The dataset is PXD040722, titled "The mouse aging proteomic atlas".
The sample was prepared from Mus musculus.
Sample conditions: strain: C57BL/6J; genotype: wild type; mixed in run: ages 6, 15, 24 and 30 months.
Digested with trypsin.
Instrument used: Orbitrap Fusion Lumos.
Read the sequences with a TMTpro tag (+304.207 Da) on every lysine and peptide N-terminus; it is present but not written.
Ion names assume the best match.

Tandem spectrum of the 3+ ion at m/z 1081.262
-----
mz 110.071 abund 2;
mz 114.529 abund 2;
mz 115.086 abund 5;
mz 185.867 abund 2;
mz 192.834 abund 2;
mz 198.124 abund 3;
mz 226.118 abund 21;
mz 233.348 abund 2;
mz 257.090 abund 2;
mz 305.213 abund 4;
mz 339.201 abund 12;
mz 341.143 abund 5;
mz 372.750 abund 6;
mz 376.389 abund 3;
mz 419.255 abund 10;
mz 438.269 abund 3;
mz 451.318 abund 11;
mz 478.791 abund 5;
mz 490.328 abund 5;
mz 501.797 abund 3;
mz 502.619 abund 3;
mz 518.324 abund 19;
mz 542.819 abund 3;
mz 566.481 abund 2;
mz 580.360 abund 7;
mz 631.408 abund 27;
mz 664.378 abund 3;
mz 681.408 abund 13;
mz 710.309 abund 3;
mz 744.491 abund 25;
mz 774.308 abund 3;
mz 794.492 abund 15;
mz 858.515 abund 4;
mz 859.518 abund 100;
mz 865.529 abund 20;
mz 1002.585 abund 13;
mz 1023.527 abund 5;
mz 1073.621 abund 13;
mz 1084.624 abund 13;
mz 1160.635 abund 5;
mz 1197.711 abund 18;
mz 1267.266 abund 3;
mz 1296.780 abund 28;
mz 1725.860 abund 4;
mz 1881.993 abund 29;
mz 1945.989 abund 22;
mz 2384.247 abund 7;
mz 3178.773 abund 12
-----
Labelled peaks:
* 451.318 = y1
* 580.360 = y2
* 681.408 = y3
* 794.492 = y4
* 865.529 = y5
* 1002.585 = y6
* 501.797 = y6^2
* 1073.621 = y7
* 1945.989 = y17
* 419.255 = b1
* 518.324 = b2
* 631.408 = b3
* 744.491 = b4
* 859.518 = b5
* 1084.624 = b7
* 1197.711 = b8
* 1296.780 = b9
* 664.378 = y3-NH3
* 1881.993 = y17-CH4SO
* 490.328 = a2
* 198.124 = int. PQ-CO
* 226.118 = int. PQ
* 339.201 = int. PQL
* 341.143 = int. DPQ
* 438.269 = int. PQLV
* 110.071 = H immonium
* 305.213 = cleaved tag
Hits:
1. NVLLDPQLVPGGGASEM[Oxidation]AVAHALTEK: 99%
Chemical formula: C130[13C]14H239N33[15N]4O44S
Calculated mass: 3240.7673 Da
Share of listed intensity explained: 84%
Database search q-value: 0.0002
From protein: T-complex protein 1 subunit gamma (Cct3, P80318)